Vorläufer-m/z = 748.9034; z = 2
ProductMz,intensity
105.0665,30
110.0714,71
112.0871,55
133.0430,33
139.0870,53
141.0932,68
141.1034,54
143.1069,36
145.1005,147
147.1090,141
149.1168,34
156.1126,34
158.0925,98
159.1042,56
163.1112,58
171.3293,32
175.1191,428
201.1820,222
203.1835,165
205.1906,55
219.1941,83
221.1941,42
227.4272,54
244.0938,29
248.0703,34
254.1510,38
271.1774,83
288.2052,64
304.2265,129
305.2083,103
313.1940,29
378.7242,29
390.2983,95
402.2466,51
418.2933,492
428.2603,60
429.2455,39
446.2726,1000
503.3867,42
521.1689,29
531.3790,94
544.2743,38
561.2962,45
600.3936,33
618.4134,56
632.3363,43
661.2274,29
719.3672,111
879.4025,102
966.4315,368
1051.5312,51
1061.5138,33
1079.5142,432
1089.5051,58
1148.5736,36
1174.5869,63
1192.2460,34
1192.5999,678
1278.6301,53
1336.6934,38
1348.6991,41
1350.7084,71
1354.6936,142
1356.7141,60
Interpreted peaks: 175.1191 (y1 +R) | 288.2052 (y2 +L) | 446.2726 (y4 +GT) | 561.2962 (y5 +D) | 632.3363 (y6 +A) | 719.3672 (y7 +S) | 879.4025 (y8 +C(cam)) | 966.4315 (y9 +S) | 1079.5142 (y10 +L) | 418.2933 (b1 +(itraq8)-L) | 531.3790 (b2 +L) | 618.4134 (b3 +S) | 1051.5312 (b7) | 158.0925 (y1-17) | 271.1774 (y2-17) | 428.2603 (y4-18) | 429.2455 (y4-17) | 544.2743 (y5-17) | 1061.5138 (y10-18) | 390.2983 (a1) | 503.3867 (a2) | 244.0938 (int ADG) | 248.0703 (int SC(cam)) | 112.0871 (immonium R-17) | 133.0430 (immonium C(cam))
Peptide: (itraq8)-LLSC(cam)SADGTLR
Chance of being right: 0.99
Modifications: an iTRAQ 8-plex tag on the N-terminus and carbamidomethylation on C4; Monoisotopic mass: 1495.7971 Da; Precursor mass error: -3.3 ppm; Share of listed intensity explained: 55%; Neutral mass: 1495.792 Da; Order taken from the database: G8-T9

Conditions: Species sampled: Capra hircus. The sample: strain: Anhui white goat; material: ovary; itraq mix: prepubertal and pubertal ovaries. Digestion of the proteins employed trypsin. MS/MS acquired on Q Exactive HF.